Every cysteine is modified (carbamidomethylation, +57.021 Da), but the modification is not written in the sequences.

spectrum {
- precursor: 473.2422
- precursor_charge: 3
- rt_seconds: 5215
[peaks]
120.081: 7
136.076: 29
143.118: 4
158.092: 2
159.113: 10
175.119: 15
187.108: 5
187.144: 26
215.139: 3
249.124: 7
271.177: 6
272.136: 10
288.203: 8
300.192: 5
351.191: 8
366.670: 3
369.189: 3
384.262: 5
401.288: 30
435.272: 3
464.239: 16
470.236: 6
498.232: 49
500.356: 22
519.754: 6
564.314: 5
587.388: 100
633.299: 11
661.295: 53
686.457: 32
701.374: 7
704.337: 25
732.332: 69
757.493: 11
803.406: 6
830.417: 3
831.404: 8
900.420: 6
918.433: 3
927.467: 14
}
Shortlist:
1. TLFEPEHELFR (0.95)
2. TLFEPEHEFLR (0.05)
The peaks leave doubt about the order of one residue pair.
Chemical formula: C66H96N16O19; Precursor mass error: +0.7 ppm; Explained intensity: 18%; Cleavages seen: 7 of 10; Species: Mycobacterium tuberculosis; Neutral mass: 1416.705 Da; Order not fixed by the main ion series: T1-L2, F3-E4, L9-F10
Identified fragments, assuming the first: 175.119 = y1 | 435.272 = y3 | 564.314 = y4 | 701.374 = y5 | 351.191 = y5²⁺ | 830.417 = y6 | 927.467 = y7 | 464.239 = y7²⁺ | 215.139 = b2 | 158.092 = y1-NH3 | 519.754 = y8-H2O²⁺ | 187.144 = a2 | 120.081 = immonium F

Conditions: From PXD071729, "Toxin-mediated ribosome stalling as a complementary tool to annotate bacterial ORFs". Biological source: Mycobacterium tuberculosis H37Rv. The protease here was trypsin. Measurements were performed with Orbitrap Eclipse as the instrument.